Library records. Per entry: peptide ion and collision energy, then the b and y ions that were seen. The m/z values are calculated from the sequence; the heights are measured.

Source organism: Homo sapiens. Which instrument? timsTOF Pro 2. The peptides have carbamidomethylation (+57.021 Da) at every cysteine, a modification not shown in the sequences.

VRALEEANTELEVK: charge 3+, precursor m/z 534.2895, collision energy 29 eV
375.224[41] y3 / 385.214[52] b7++ / 440.298[27] b4 /
488.308[52] y4 / 569.341[95] b5 / 617.350[15] y5 /
698.383[100] b6 / 718.398[58] y6 / 769.420[48] b7 /
832.441[65] y7 / 883.463[46] b8 / 903.478[33] y8 /
984.511[16] b9

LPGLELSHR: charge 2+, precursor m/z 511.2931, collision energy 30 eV
211.144[24] b2 / 268.166[34] b3 / 381.250[41] b4 /
641.337[100] y5 / 754.421[5] y6 / 811.442[66] y7

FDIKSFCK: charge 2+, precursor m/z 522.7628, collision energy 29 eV
263.103[29] b2 / 307.143[29] y2 / 454.212[38] y3 /
541.244[86] y4 / 591.314[72] b5 / 669.339[100] y5 /
738.382[29] b6 / 782.423[51] y6 / 897.450[56] y7 /
898.413[21] b7

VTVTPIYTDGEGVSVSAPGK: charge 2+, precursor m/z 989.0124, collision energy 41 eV
204.134[42] y2 / 300.192[52] b3 / 301.187[45] y3 /
372.224[8] y4 / 401.239[75] b4 / 459.256[46] y5 /
498.292[16] b5 / 558.325[28] y6 / 611.376[55] b6 /
645.357[22] y7 / 744.425[18] y8 / 774.440[39] b7 /
801.446[21] y9 / 875.487[35] b8 / 930.489[16] y10 /
987.511[15] y11 / 990.514[100] b9 / 1047.536[28] b10 /
1102.537[56] y12 / 1176.578[15] b11 / 1203.585[58] y13 /
1332.668[8] b13 / 1366.649[35] y14 / 1479.733[4] y15 /
1518.769[12] b15 / 1576.785[54] y16 / 1605.801[12] b16 /
1676.838[6] b17 / 1677.833[4] y17

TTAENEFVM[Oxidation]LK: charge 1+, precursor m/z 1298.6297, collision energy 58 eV
407.232[82] y3 / 506.301[29] y4 / 517.225[100] b5 /
646.268[40] b6 / 653.369[81] y5 / 782.412[91] y6 /
793.336[60] b7 / 892.405[69] b8 / 896.455[92] y7 /
1039.440[40] b9 / 1096.534[62] y9 / 1152.524[45] b10

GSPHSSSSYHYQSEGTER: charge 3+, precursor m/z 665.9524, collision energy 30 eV
379.172[62] b4 / 514.215[88] b10++ / 553.237[51] b6 /
553.747[49] y9++ / 595.747[76] b11++ / 678.305[30] y6 /
806.364[76] y7 / 809.342[97] y14++ / 877.872[83] y15++ /
890.364[100] b9 / 969.427[24] y8 / 1530.646[46] y13

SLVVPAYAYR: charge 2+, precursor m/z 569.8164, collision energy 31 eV
300.192[46] b3 / 409.219[41] y3 / 572.283[31] y4 /
643.320[55] y5 / 740.373[100] y6 / 839.441[40] y7 /
938.509[20] y8

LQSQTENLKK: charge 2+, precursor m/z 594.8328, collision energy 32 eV
558.288[71] b5 / 631.377[70] y5 / 732.425[74] y6 /
801.374[53] b7 / 860.484[97] y7 / 947.516[100] y8